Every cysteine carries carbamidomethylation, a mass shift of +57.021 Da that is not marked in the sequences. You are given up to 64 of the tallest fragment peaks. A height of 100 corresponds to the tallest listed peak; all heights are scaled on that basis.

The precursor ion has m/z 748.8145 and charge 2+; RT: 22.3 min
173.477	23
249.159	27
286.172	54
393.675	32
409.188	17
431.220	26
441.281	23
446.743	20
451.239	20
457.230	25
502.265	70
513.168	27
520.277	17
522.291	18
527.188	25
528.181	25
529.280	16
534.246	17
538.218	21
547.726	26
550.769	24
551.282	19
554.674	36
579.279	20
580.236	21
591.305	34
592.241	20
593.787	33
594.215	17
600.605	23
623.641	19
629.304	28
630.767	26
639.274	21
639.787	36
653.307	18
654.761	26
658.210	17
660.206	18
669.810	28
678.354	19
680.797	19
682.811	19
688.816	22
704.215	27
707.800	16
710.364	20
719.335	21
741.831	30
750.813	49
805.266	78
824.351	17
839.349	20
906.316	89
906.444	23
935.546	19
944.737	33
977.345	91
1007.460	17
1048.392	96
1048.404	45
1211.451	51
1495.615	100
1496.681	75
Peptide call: TALYAATEEM[Oxidation]HDE
Confidence in the match: 0.75
Alternative assignments: none
Peak labels: 805.266 [y6], 906.316 [y7], 977.345 [y8], 1048.392 [y9], 1211.451 [y10], 286.172 [b3], 520.277 [b5], 591.305 [b6], 658.210 [y5-H2O], 502.265 [b5-H2O]

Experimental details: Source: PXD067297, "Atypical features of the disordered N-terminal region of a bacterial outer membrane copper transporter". The material is from Caulobacter vibrioides NA1000. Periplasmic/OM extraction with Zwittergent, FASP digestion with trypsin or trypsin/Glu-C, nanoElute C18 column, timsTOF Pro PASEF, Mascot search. Recorded for this sample: strain: NA1000; medium: PYE. Proteolysis: trypsin. The instrument in this experiment was timsTOF Pro.